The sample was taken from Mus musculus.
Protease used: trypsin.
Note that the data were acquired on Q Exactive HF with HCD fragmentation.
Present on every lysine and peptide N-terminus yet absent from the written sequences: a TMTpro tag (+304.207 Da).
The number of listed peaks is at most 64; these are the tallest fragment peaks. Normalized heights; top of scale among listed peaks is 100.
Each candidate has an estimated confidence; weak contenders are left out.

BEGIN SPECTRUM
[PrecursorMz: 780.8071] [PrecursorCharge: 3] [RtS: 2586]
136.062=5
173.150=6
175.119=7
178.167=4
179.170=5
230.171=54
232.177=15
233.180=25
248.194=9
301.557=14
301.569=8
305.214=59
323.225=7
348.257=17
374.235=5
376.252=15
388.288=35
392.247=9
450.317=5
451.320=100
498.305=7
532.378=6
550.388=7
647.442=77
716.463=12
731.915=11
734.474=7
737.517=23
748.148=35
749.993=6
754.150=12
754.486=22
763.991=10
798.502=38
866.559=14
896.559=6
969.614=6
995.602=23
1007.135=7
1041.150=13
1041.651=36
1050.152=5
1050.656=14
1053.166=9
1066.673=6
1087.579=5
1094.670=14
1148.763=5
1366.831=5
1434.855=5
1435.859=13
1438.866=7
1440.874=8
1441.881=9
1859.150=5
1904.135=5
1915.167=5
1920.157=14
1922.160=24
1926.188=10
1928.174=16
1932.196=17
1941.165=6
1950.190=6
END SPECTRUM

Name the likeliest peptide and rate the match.
* KEEVKS[Phospho]PVK: 0.99

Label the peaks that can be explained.
cleaved tag = 305.21 | y1 = 451.32 | b3++ = 498.31 | y2-H2O = 532.38 | y2 = 550.39 | y3 = 647.44 | y4-H3PO4 = 716.46 | b1 = 737.52 | parent-H3PO4+++ = 748.15 | b5++ = 763.99 | b6-H3PO4++ = 798.50 | b2 = 866.56 | b8-H3PO4++ = 896.56 | b3 = 995.60 | a4 = 1066.67 | b4 = 1094.67 | y5-H3PO4 = 1148.76

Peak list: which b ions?
b1, b2, b3, b4 and b5.